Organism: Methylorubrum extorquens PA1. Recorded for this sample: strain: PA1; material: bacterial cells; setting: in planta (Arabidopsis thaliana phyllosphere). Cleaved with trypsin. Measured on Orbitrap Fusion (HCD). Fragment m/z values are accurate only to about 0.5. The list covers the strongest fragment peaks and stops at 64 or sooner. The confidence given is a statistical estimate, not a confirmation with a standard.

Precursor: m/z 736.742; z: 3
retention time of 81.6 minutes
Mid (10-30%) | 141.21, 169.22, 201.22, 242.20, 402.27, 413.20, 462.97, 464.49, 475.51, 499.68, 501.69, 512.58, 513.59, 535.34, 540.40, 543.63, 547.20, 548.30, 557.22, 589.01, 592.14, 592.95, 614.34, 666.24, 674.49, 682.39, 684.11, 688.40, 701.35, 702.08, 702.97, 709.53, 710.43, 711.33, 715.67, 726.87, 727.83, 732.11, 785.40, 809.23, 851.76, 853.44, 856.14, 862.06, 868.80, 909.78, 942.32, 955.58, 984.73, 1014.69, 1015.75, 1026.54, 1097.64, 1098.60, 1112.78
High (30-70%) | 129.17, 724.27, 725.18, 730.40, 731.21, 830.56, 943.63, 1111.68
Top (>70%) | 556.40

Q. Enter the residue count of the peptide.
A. 22 amino acid residues.

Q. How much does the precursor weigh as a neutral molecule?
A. Mass (neutral) 2207.204 Da, computed as (m/z − 1.00728) × 3.

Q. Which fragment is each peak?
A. y1-H2O (129.17) | b2 (242.20) | y4 (402.27) | b11-H2O^2+ (540.40) | y11^2+ (556.40) | b12-H2O^2+ (589.01) | y12^2+ (592.14) | y6 (614.34) | y7 (715.67) | y8 (830.56) | y9 (943.63) | b9 (955.58) | y10 (1014.69) | y10 iso1 (1015.75) | b10 (1026.54) | b11 (1097.64) | y11 (1111.68) | y11 iso1 (1112.78)

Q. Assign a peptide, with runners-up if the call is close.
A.
#1 LKPEGETAEAAPALDTLVAALK 99%